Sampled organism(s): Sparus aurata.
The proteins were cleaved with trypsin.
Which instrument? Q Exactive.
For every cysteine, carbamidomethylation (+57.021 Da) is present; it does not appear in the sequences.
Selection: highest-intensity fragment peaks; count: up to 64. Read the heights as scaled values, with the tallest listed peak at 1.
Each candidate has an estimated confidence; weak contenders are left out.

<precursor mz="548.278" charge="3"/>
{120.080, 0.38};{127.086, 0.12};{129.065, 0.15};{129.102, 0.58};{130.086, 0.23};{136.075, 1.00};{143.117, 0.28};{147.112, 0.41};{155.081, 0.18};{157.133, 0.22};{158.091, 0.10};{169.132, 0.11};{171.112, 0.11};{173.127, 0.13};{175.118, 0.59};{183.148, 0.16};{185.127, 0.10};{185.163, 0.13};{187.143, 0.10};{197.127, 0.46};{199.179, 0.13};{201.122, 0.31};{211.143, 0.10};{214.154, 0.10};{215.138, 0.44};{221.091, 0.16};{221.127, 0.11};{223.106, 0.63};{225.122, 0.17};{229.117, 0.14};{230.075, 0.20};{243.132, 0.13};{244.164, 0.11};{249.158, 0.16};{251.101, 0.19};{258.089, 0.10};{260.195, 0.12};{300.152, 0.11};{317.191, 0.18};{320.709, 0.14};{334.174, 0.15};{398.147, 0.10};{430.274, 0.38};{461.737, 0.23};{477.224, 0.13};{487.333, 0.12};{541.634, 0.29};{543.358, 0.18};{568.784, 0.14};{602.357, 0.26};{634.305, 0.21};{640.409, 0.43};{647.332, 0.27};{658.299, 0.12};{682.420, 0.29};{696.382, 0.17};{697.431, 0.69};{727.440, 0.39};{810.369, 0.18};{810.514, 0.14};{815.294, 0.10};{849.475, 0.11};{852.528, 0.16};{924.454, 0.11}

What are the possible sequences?
NDSPCGTTIGPILAAR
Estimated probability: 99%

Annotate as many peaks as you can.
697.431 y7, 175.118 y1, 640.409 y6, 430.274 y4, 230.075 b2, 317.191 y3, 543.358 y5, 810.514 y8, 320.709 y6++, 815.294 b8-H2O, 158.091 y1-NH3

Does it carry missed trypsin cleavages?
Missed sites: 0.

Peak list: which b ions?
b2.